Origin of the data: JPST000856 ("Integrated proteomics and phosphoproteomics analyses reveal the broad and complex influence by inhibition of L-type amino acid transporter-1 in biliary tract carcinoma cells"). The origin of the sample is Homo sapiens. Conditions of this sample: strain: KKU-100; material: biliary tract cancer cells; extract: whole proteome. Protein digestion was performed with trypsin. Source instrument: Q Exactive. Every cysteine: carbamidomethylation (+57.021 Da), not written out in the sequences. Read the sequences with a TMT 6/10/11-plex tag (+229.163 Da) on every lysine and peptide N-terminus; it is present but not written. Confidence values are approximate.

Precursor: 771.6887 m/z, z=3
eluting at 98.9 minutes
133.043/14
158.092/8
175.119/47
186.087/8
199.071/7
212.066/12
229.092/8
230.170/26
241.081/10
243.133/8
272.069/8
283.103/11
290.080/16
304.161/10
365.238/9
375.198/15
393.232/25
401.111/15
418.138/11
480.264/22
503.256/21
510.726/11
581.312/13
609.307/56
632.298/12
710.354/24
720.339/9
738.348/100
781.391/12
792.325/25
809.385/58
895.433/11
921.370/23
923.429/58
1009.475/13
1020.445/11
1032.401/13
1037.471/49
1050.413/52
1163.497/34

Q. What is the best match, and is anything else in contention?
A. YSEEANNLIEECEQAER
Chance of being right: 99%

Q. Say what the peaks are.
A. 175.119 = y(1)+; 304.161 = y(2)+; 375.198 = y(3)+; 503.256 = y(4)+; 632.298 = y(5)+; 792.325 = y(6)+; 921.370 = y(7)+; 1050.413 = y(8)+; 1163.497 = y(9)+; 393.232 = b(1)+; 480.264 = b(2)+; 609.307 = b(3)+; 738.348 = b(4)+; 809.385 = b(5)+; 923.429 = b(6)+; 1037.471 = b(7)+; 158.092 = y(1)-NH3+; 1032.401 = y(8)-H2O+; 720.339 = b(4)-H2O+; 1020.445 = b(7)-NH3+; 365.238 = a(1)+; 581.312 = a(3)+; 710.354 = a(4)+; 781.391 = a(5)+; 895.433 = a(6)+; 1009.475 = a(7)+; 186.087 = int. AN; 229.092 = int. NN; 243.133 = int. IE; 272.069 = int. EC-H2O; 290.080 = int. EC; 418.138 = int. CEQ; 133.043 = immonium C(cam); 230.170 = whole tag

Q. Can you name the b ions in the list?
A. b1, b2, b3, b4, b5, b6 and b7.

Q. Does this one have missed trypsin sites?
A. The peptide contains none.

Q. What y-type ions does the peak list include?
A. y1, y2, y3, y4, y5, y6, y7, y8 and y9.